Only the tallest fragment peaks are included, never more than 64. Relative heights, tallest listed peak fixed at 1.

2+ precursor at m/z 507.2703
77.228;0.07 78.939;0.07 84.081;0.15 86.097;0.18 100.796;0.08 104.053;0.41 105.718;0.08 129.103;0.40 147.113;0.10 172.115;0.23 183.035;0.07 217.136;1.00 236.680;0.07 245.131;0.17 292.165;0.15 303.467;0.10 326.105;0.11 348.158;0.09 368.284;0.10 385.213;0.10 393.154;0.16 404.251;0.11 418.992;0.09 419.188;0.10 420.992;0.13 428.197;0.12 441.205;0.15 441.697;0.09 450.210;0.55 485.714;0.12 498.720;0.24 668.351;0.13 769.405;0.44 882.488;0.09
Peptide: MLTTYKEK (prob. 99%)
Chemical formula: C45H76N10O14S
Calculated monoisotopic mass: 1012.5263 Da
Cleavages seen: 5 of 7
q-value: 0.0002
Source protein: Chaperone protein HtpG (htpG, A0ABN3ZK14)
Residues: 474-481
Protein's organism: Bacillus atrophaeus
Fragment annotation:
77.228;0.07[?] 78.939;0.07[?] 84.081;0.15[imm K-17] 86.097;0.18[imm L/I] 100.796;0.08[?] 104.053;0.41[imm M] 105.718;0.08[?] 129.103;0.40[y(1)-18] 147.113;0.10[y(1)] 172.115;0.23[?] 183.035;0.07[?] 217.136;1.00[a(2)] 236.680;0.07[?] 245.131;0.17[b(2)] 292.165;0.15[internal YK] 303.467;0.10[?] 326.105;0.11[?] 348.158;0.09[?] 368.284;0.10[?] 385.213;0.10[y(6)^2+] 393.154;0.16[?] 404.251;0.11[y(3)] 418.992;0.09[?] 419.188;0.10[?] 420.992;0.13[?] 428.197;0.12[?] 441.205;0.15[?] 441.697;0.09[?] 450.210;0.55[?] 485.714;0.12[?] 498.720;0.24[?] 668.351;0.13[y(5)] 769.405;0.44[y(6)] 882.488;0.09[y(7)]

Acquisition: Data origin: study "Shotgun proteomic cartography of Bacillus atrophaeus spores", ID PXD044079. The biological material was derived from Bacillus atrophaeus ATCC 9372. Sample conditions: strain: ATCC 9372; material: spores; extract: SDS-PAGE single band, trypsin digest. Proteins were subjected to digestion with trypsin. The peptides were measured on Q Exactive HF.